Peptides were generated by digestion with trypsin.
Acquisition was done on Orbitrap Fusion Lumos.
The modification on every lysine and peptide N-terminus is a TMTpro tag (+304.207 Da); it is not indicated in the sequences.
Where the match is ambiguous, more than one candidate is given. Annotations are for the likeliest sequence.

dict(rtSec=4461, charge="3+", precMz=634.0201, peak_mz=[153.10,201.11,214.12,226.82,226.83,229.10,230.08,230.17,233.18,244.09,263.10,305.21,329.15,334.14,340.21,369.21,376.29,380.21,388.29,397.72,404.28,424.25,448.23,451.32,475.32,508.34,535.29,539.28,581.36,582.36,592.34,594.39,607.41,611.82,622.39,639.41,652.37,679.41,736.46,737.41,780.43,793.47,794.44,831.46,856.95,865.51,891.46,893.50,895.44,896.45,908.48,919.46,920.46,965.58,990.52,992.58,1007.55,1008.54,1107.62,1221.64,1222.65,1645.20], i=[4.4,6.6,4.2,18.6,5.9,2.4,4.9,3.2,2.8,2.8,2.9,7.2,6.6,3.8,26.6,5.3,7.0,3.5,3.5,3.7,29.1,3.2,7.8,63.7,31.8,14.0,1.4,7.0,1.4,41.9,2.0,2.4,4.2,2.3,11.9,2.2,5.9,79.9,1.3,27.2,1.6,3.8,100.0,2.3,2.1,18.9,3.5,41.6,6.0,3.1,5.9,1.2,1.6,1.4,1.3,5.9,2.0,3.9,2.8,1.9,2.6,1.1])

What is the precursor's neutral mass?
1899.038 Da, the result of (m/z minus 1.00728) times 3.

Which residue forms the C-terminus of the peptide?
K (lysine).

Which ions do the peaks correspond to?
201.11	int PM-CO
214.12	int VN
229.10	int PM
230.08	int ND
263.10	int FD
305.21	tag ion
329.15	int VND
334.14	int AFD
340.21	y3^2+
376.29	a1
397.72	y4^2+
404.28	b1
451.32	y1
475.32	b2
582.36	y2
594.39	a3
622.39	b3
679.41	y3
737.41	b4
794.44	b5
865.51	a6
891.46	y5-NH3
893.50	b6
908.48	y5
990.52	y6-NH3
992.58	b7
1007.55	y6
1221.64	b9
1222.65	b9 isotope

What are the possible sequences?
VAFDGVVNDPMK
Estimated probability: 99%
Other candidates: none
Apparently also in the isolation window: SM[+15.9949]IQDLVGEVGK [z=3] - y2 508.34, b2 539.28, y3 607.41, b3 652.37, y4 736.46, b4 780.43, y5 793.47, b6 1008.54